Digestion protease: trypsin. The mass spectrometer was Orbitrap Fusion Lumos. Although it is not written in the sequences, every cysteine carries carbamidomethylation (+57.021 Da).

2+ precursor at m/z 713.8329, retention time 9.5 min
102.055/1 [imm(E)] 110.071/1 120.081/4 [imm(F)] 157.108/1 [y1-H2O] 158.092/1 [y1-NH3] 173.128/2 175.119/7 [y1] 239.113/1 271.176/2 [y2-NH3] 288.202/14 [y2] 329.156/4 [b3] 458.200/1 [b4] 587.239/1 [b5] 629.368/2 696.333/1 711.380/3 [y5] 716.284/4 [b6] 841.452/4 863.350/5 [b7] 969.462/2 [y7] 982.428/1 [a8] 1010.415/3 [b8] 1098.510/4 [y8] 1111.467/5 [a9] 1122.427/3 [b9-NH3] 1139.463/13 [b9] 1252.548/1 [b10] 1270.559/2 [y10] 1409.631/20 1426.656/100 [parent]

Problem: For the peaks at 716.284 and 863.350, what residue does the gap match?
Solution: The match is phenylalanine (F): gap 147.066, residue mass 147.068.

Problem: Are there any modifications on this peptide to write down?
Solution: No.

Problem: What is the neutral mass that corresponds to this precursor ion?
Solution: Result 1425.651 Da; calc: (m/z − 1.00728) × 2.

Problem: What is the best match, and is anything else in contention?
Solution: RGDEEEFFEIR - 99%

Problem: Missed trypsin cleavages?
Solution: 1; cleavage was missed after R1.

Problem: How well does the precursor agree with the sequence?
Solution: The computed m/z is 713.8335; the error is therefore -0.8 ppm.

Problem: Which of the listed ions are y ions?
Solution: y1, y2, y5, y7, y8 and y10.